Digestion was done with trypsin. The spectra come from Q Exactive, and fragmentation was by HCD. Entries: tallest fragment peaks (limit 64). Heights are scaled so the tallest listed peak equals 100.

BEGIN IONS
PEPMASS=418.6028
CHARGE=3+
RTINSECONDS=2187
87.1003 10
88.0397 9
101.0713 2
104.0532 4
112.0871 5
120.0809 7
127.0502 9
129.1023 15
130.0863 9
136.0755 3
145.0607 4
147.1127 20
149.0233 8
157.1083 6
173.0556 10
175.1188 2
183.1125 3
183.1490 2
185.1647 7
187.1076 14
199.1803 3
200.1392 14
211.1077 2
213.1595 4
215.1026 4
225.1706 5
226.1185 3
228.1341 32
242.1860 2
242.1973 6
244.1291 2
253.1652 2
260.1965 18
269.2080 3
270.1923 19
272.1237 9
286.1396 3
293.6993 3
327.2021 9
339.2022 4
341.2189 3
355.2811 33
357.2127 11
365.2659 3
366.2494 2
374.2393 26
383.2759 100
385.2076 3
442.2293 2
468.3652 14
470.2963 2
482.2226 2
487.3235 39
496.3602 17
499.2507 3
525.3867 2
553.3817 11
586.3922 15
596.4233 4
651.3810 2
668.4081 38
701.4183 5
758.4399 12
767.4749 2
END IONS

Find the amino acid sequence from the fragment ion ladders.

A precursor at m/z 418.6028 with charge 3+ means a neutral mass of 1252.787 Da.

y-ion ladder, read starting at the C-terminus, from H2O plus a proton (19.018):
y1 147.1127: +128.0949 = K
y2 260.1965: +113.0838 = L/I
y3 374.2393: +114.0428 = N
y4 487.3235: +113.0842 = L/I
y5 586.3922: +99.0687 = V
y6 701.4183: +115.0261 = D
y7 758.4399: +57.0216 = G
Between the last y ion and the whole peptide (MH+): 495.35 = residues not identified by this step

b series read N-terminus first; origin at a proton (1.007):
b2 270.1923: +269.1850 = tentatively L/I + R, order unknown
b3 383.2759: +113.0836 = L/I
b4 496.3602: +113.0843 = L/I
b5 553.3817: +57.0215 = G
b6 668.4081: +115.0264 = D
b7 767.4749: +99.0668 = V

From these steps alone: <269.1850>LLGDVLNLK. Leu and Ile weigh the same, so both are written L.

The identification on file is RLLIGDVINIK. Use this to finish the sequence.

Gap 269.1850 -> RL (269.185)
Total: 1252.787 Da calculated, 1252.787 Da from the precursor.

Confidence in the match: almost certain, 99%
Interpreted peaks:
- y1, 147.1127
- y2, 260.1965
- y3, 374.2393
- y4, 487.3235
- y5, 586.3922
- y5++, 293.6993
- y6, 701.4183
- y7, 758.4399
- b2, 270.1923
- b3, 383.2759
- b4, 496.3602
- b5, 553.3817
- b6, 668.4081
- b7, 767.4749
- y1-H2O, 129.1023
- y1-NH3, 130.0863
- y2-H2O, 242.1860
- y3-NH3, 357.2127
- y4-NH3, 470.2963
- b2-NH3, 253.1652
- b3-H2O, 365.2659
- b3-NH3, 366.2494
- b6-NH3, 651.3810
- a2, 242.1973
- a3, 355.2811
- a4, 468.3652
- a5, 525.3867
- int(GD-CO), 145.0607
- int(GD), 173.0556
- int(VI-CO), 185.1647
- int(DV-CO), 187.1076
- int(IN-CO), 200.1392
- int(VI), 213.1595
- int(DV), 215.1026
- int(IN), 228.1341
- int(GDV), 272.1237
- int(IGD), 286.1396
- int(VIN), 327.2021
- int(INI), 341.2189
- int(IGDV), 385.2076
- int(DVIN), 442.2293
- imm(D), 88.0397
- imm(R-NH3), 112.0871